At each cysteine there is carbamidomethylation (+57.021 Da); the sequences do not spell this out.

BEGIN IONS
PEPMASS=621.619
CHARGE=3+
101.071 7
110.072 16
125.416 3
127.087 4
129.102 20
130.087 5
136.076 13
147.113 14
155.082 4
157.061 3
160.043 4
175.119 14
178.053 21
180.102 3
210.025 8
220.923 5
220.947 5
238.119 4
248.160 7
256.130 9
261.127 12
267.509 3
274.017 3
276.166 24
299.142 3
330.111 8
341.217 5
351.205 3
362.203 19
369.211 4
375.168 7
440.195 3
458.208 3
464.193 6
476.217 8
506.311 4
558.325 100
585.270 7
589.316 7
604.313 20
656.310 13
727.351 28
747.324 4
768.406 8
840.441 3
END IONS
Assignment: YYHSDAQSAIAAGHDTR - 0.90
Modified residues: none
Monoisotopic mass: 1861.8343 Da
Intensity explained: 28%
Bonds covered: 7 of 16
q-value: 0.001
Order taken from the database: Y1-H3, S4-A9, G13-D15
Fragment matches: imm. Q 101.07, imm. H 110.07, imm. Y 136.08, y1 175.12, y2 276.17, a2 299.14, b3 464.19, y5 585.27, y6 656.31, y7 727.35, y8 840.44

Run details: Protease for the digest: trypsin. Instrument = Orbitrap Fusion. Charge deconvolution was applied to those fragments whose charge was readable.